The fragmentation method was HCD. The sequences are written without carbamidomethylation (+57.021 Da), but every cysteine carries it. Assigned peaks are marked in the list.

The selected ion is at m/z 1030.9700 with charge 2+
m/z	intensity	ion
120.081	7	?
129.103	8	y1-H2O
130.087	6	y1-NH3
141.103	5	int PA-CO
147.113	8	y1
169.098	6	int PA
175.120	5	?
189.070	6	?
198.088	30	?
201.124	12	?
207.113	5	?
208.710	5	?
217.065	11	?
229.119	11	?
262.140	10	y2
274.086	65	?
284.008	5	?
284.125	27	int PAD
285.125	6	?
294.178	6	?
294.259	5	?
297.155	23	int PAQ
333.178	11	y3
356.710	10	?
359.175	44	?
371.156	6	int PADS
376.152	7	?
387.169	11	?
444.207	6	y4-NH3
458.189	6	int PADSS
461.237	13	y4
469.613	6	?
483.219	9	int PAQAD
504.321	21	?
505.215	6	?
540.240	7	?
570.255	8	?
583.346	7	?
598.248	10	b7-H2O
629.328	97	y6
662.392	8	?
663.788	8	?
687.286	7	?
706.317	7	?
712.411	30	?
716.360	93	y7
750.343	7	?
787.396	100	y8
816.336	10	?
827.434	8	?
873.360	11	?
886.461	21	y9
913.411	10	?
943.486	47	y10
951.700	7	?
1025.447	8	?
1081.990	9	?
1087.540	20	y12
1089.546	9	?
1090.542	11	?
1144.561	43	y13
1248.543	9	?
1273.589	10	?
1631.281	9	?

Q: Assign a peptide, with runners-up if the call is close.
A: {"TPADSSGTAEGGSGVASPAQADK": 0.99}

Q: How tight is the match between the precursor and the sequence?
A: Referenced to the computed m/z of 1030.9720, the error is -1.9 ppm.

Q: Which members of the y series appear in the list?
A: y1, y2, y3, y4, y6, y7, y8, y9, y10, y12 and y13.

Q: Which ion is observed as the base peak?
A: The annotation at m/z 787.396 is y8, which stands for the last 8 residues (ASPAQADK), charge 1+.

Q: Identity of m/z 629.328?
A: What appears at m/z 629.328 is y6, namely the last 6 residues (PAQADK), charge 1+.